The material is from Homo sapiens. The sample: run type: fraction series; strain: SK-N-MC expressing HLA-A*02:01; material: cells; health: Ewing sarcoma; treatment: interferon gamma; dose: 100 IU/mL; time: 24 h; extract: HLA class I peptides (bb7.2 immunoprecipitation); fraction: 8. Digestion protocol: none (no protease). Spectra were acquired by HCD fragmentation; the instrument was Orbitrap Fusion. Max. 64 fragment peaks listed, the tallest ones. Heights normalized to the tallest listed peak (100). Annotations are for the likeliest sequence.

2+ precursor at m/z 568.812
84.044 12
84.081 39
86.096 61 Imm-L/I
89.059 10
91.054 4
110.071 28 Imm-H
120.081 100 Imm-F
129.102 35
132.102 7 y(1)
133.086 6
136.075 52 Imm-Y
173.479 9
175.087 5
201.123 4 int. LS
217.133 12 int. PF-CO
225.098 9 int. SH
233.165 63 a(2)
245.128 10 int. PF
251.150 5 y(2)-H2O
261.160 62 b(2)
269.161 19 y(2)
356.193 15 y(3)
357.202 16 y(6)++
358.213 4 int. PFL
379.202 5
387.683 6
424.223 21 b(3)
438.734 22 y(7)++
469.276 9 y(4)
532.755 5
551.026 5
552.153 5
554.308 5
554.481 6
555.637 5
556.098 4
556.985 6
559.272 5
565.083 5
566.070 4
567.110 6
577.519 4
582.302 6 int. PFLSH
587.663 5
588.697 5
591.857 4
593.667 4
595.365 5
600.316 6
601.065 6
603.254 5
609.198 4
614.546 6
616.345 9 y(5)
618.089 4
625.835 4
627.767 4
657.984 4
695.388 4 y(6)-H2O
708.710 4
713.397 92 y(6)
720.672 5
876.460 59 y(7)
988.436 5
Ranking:
1. FLYPFLSHL (confidence 98%)
Mods: none | Chemical formula: C59H81N11O12 | Backbone bonds with an ion: 7 of 8 | Protein: EMILIN-2 (EMILIN2, Q9BXX0) | Location: 1045-1053 | Organism: Homo sapiens | Residues the ladder does not order: F1-L2